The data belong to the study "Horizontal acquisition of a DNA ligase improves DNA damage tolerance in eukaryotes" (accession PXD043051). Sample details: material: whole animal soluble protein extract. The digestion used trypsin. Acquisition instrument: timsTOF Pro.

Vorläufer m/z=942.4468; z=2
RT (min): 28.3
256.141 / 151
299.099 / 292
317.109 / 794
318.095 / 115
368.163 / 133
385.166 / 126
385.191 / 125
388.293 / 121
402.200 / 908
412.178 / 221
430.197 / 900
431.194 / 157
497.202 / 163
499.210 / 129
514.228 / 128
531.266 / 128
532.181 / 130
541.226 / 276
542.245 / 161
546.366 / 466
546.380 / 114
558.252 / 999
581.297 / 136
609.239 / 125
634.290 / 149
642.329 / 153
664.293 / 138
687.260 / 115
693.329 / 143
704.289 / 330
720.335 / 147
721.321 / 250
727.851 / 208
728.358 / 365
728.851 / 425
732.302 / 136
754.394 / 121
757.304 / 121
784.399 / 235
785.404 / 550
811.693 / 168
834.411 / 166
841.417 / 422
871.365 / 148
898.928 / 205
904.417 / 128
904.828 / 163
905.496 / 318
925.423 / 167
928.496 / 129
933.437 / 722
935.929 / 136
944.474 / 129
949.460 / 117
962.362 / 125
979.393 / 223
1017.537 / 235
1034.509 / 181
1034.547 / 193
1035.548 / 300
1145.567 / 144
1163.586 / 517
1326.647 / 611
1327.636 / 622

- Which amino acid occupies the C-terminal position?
  Lysine, written K.

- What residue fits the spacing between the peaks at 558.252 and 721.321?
  Delta = 163.069; match: tyrosine (Y) (residue mass 163.063).

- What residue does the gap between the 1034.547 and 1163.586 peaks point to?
  Gap: 129.039 | Match: glutamate (E) | Residue mass: 129.043

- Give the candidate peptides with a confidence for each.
  SDNIQYEETEEGTLKK
Conf.: confident

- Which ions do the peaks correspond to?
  {"558.252": "b5", "402.200": "a4", "430.197": "b4", "317.109": "b3", "933.437": "precursor-18(2+)", "1326.647": "y11", "1163.586": "y10", "546.366": "y5", "841.417": "y14(2+)", "728.358": "y12(2+) iso1", "704.289": "b6-17", "905.496": "y8", "299.099": "b3-18", "541.226": "b5-17", "721.321": "b6", "784.399": "y13(2+)", "979.393": "b8", "412.178": "b4-18", "727.851": "y12(2+)", "898.928": "y15(2+)", "1034.547": "y9", "1145.567": "y10-18", "962.362": "b8-17", "388.293": "y3"}

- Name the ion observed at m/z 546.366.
  What appears at m/z 546.366 is y5, namely the last 5 residues (GTLKK), charge 1+.

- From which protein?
  Protein kinase domain-containing protein (XAT740_LOCUS54866, A0A816EU92, Adineta ricciae), residues 501 to 516 (other genes whose proteins hold it: 7).

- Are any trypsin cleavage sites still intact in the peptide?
  n = 1; after K15.

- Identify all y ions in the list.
  y3, y5, y8, y9, y10, y11, y12, y13, y14 and y15.